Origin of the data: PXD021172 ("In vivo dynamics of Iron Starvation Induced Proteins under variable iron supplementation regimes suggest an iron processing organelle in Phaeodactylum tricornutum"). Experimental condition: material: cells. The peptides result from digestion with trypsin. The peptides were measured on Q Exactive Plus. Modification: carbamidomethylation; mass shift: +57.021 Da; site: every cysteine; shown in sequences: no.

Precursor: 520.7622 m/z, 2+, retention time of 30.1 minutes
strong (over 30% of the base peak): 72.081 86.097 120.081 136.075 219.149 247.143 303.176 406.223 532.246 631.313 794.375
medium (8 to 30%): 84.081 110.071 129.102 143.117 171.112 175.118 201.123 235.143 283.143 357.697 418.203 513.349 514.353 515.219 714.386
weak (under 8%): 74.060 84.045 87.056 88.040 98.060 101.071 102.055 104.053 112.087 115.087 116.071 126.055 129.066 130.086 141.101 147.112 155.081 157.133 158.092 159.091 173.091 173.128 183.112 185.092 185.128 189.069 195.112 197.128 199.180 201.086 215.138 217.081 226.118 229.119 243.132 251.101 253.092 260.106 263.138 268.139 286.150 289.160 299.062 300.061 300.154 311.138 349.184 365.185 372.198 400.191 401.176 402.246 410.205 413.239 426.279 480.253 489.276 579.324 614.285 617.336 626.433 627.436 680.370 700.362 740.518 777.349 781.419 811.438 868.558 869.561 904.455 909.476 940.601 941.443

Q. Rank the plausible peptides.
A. MGATTVAFSR (firm)

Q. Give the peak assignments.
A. y1 at 175.118 | y4 at 480.253 | y5 at 579.324 | y6 at 680.370 | y7 at 781.419 | y9 at 909.476 | b2 at 189.069 | b3 at 260.106 | y1-NH3 at 158.092 | immonium V at 72.081 | immonium T at 74.060 | immonium M at 104.053 | immonium R-NH3 at 112.087 | immonium F at 120.081
Looks chimeric with: VAEIIPLKR (2+), giving b2 at 171.112 | b3 at 300.154 | b4 at 413.239 | y4 at 513.349 | y5 at 626.433 | y7 at 868.558